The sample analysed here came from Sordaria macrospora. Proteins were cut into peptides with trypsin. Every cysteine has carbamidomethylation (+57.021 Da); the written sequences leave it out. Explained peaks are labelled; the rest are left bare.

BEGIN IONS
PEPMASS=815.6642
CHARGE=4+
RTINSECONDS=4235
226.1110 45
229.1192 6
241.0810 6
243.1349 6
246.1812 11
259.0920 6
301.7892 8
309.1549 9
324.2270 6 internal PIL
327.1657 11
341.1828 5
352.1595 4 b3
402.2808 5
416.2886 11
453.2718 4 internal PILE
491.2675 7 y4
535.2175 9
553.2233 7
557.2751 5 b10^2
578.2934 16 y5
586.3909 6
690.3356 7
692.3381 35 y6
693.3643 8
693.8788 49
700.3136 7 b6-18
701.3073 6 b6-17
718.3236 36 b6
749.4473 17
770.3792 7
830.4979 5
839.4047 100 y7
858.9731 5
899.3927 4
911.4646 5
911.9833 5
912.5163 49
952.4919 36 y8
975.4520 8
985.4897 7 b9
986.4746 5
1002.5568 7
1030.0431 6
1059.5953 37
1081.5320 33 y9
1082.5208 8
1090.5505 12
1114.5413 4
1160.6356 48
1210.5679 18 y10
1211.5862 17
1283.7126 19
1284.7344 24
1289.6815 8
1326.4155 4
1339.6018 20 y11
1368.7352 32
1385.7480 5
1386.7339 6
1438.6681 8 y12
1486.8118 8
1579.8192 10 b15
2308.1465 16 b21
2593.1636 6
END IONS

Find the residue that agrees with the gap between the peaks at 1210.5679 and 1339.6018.
Subtraction gives 129.0339, which matches the residue mass of glutamate (E) (129.0426).

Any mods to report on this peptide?
Negative.

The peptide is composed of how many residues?
The peptide is 29 residues long.

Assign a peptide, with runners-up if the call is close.
VDHTQHPGIQAGKPILEVEEEIFNSCIAK
Assignment confidence: 0.99

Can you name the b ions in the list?
b3, b6, b9, b10, b15 and b21.

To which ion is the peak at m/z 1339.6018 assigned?
Peak m/z 1339.6018 -> y11: the last 11 residues (EEEIFNSCIAK), charge 1+.

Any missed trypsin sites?
No.